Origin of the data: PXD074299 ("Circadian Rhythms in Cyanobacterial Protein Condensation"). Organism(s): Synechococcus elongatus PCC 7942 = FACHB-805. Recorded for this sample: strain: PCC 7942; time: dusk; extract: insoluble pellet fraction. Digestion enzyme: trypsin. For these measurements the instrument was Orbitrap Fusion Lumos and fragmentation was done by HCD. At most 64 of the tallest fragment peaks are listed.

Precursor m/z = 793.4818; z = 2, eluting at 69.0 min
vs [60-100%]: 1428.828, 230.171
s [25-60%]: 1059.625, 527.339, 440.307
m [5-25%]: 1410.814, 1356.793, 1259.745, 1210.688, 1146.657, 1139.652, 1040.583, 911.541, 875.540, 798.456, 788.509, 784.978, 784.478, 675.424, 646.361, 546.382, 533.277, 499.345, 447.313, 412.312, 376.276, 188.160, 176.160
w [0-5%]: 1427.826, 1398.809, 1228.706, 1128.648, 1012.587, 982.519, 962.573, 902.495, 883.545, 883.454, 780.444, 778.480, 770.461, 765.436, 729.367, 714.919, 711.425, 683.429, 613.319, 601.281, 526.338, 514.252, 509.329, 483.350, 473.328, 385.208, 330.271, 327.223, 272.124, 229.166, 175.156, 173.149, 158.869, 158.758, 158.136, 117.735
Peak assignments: 376.276 y(1) +K[+229.1629], 447.313 y(2) +A, 546.382 y(3) +V, 675.424 y(4) +E, 788.509 y(5) +I, 875.540 y(6) +S, 962.573 y(7) +S, 1059.625 y(8) +P, 1146.657 y(9) +S, 1259.745 y(10) +I, 327.223 b(1) +[+229.1629]-P, 440.307 b(2) +I, 527.339 b(3) +S, 711.425 b(5) +PS, 798.456 b(6) +S, 911.541 b(7) +I, 1040.583 b(8) +E, 1139.652 b(9) +V, 1210.688 b(10) +A, 1128.648 y(9)-H2O, 509.329 b(3)-H2O, 780.444 b(6)-H2O, 412.312 a(2), 499.345 a(3), 683.429 a(5), 770.461 a(6), 883.545 a(7), 1012.587 a(8), 784.478 parent-H2O(2+), 272.124 internal SPS, 385.208 internal ISPS, 514.252 internal PSSIE, 613.319 internal PSSIEV, 230.171 cleaved tag, 784.978 parent-H2O(2+)+i
Candidates:
1) [+229.1629]-PISPSSIEVAK[+229.1629] (confident, 99%)
PTMs: a TMT 6/10/11-plex tag on the N-terminus and a TMT 6/10/11-plex tag on K11
Formula: C66[13C]8H126N14[15N]2O21
Precursor mass error: -0.1 ppm
Matched intensity: 71%
From protein: Uncharacterized protein (Synpcc7942_1674, Q31ML5)